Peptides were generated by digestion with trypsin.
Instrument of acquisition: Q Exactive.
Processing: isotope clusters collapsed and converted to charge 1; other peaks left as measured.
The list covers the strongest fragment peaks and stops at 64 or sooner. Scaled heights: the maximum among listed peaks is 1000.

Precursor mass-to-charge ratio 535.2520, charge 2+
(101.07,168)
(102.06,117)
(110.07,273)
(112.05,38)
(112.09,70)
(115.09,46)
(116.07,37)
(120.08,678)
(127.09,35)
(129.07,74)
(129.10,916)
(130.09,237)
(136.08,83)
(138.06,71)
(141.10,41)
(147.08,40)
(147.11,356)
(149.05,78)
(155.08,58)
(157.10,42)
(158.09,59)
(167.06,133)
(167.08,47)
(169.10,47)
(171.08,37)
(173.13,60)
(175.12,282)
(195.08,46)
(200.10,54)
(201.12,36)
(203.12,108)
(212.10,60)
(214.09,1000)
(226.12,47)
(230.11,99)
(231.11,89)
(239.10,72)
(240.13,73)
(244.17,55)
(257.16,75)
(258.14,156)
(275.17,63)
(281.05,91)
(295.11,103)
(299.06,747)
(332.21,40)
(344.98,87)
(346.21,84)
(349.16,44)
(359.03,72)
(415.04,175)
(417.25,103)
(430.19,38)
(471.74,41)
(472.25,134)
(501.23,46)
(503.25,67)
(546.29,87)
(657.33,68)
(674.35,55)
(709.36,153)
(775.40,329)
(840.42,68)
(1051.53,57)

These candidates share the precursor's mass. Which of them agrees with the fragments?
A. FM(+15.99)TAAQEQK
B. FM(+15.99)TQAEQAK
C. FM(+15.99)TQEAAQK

C; FM(+15.99)TQEAAQK. Matched b and y ions: 5 for A, 6 for B and 8 for C.

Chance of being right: 99%
Peak identities: y1+ +K (147.11); y2+ +Q (275.17); y3+ +A (346.21); y4+ +A (417.25); y5+ +E (546.29); y6+ +Q (674.35); y7+ +T (775.40); b2+ +FM(+15.99) (295.11); y1-H2O+ (129.10); y1-NH3+ (130.09); y2-H2O+ (257.16); y2-NH3+ (258.14); y6-NH3+ (657.33); b2-CH4SO+ (231.11); int. TQEA (430.19); imm(Q) (101.07); imm(E) (102.06); imm(F) (120.08)